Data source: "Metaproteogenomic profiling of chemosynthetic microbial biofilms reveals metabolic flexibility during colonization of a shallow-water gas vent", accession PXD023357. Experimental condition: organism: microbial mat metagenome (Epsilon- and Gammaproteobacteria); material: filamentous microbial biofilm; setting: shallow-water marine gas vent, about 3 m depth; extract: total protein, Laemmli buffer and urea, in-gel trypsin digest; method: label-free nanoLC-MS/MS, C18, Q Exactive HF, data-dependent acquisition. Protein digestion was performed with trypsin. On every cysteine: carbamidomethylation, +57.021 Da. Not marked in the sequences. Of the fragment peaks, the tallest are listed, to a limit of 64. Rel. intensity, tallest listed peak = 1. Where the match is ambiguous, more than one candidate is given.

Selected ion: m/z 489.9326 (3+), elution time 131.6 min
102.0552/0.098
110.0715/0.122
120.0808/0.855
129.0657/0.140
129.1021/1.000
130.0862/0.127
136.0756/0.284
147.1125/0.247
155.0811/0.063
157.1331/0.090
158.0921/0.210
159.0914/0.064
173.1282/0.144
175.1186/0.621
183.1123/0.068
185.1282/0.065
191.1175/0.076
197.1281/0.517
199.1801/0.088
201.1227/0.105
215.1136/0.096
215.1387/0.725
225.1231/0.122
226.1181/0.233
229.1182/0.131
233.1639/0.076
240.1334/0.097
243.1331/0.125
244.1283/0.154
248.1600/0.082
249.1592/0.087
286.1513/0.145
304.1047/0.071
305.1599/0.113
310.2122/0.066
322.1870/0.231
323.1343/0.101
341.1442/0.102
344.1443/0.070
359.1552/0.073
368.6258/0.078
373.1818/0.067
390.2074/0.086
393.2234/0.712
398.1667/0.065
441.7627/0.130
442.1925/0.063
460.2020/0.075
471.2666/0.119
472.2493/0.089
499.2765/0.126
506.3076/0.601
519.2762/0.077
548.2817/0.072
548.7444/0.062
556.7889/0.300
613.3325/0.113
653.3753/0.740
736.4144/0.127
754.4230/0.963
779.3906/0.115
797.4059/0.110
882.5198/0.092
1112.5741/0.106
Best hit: ELIDDKTFLAFR (confident, 99%)
Mods: none
Molecular formula: C68H106N16O20
Calculated mass: 1466.7769 Da
Matched intensity: 62%
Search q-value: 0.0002
Residues whose order the peaks leave open: E1-L2
What each peak is:
102.0552/0.098 a1+
110.0715/0.122 none
120.0808/0.855 Imm-F
129.0657/0.140 none
129.1021/1.000 none
130.0862/0.127 none
136.0756/0.284 none
147.1125/0.247 none
155.0811/0.063 none
157.1331/0.090 internal-LA-CO
158.0921/0.210 y1-NH3+
159.0914/0.064 none
173.1282/0.144 none
175.1186/0.621 y1+
183.1123/0.068 none
185.1282/0.065 internal-LA
191.1175/0.076 none
197.1281/0.517 none
199.1801/0.088 none
201.1227/0.105 internal-ID-CO
215.1136/0.096 none
215.1387/0.725 a2+
225.1231/0.122 b2-H2O+
226.1181/0.233 none
229.1182/0.131 internal-ID
233.1639/0.076 none
240.1334/0.097 none
243.1331/0.125 b2+
244.1283/0.154 internal-DK
248.1600/0.082 none
249.1592/0.087 none
286.1513/0.145 none
304.1047/0.071 none
305.1599/0.113 y2-NH3+
310.2122/0.066 none
322.1870/0.231 y2+
323.1343/0.101 none
341.1442/0.102 none
344.1443/0.070 internal-IDD
359.1552/0.073 internal-DDK
368.6258/0.078 none
373.1818/0.067 none
390.2074/0.086 none
393.2234/0.712 y3+
398.1667/0.065 none
441.7627/0.130 y7++
442.1925/0.063 none
460.2020/0.075 internal-DDKT
471.2666/0.119 none
472.2493/0.089 none
499.2765/0.126 y8++
506.3076/0.601 y4+
519.2762/0.077 none
548.2817/0.072 y9-NH3++
548.7444/0.062 none
556.7889/0.300 y9++
613.3325/0.113 y10++
653.3753/0.740 y5+
736.4144/0.127 y6-H2O+
754.4230/0.963 y6+
779.3906/0.115 none
797.4059/0.110 b7-H2O+
882.5198/0.092 y7+
1112.5741/0.106 y9+